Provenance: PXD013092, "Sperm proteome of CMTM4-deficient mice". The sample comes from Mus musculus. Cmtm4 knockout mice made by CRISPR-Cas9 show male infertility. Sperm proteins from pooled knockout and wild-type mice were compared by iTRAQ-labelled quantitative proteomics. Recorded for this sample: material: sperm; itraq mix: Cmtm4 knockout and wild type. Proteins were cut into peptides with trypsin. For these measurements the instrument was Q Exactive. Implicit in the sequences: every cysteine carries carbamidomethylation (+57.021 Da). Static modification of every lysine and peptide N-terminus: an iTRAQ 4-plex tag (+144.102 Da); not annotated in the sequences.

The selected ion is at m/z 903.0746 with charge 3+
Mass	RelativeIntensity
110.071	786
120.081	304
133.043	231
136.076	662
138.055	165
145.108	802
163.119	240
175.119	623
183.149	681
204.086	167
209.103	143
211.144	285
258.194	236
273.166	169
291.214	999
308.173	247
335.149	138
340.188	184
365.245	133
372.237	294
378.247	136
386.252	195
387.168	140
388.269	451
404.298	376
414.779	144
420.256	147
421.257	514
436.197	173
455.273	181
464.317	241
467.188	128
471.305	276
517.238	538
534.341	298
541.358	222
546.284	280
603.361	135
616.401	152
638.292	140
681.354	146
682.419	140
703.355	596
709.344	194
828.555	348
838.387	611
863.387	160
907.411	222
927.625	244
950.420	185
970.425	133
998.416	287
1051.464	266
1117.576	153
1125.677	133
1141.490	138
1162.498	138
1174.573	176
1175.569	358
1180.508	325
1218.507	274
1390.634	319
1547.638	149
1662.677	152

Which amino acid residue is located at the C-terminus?
Arginine (R)

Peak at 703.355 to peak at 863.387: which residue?
The residue mass of cysteine (C) with carbamidomethylation is 160.031, which matches the gap of 160.032.

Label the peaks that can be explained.
175.12 y1 | 335.15 y2 | 436.20 y3 | 703.36 y6 | 863.39 y7 | 950.42 y8 | 1051.46 y9 | 1180.51 y10 | 1390.63 y12 | 258.19 b1 | 386.25 b2 | 546.28 b3 | 709.34 b4 | 838.39 b5 | 998.42 b6 | 1218.51 b8 | 1162.50 y10-H2O | 638.29 y11-H2O(2+) | 681.35 a4 | 970.43 a6 | 340.19 int PIE | 133.04 Imm-C(cam) | 136.08 Imm-Y | 145.11 whole tag

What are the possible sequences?
  LQCYECYGVPIETSCPAVTCR (99%)

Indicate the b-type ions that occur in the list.
b1, b2, b3, b4, b5, b6 and b8.

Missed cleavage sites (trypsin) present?
It has none.

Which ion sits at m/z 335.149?
The m/z 335.149 peak is y2, meaning the last 2 residues (CR), charge 1+.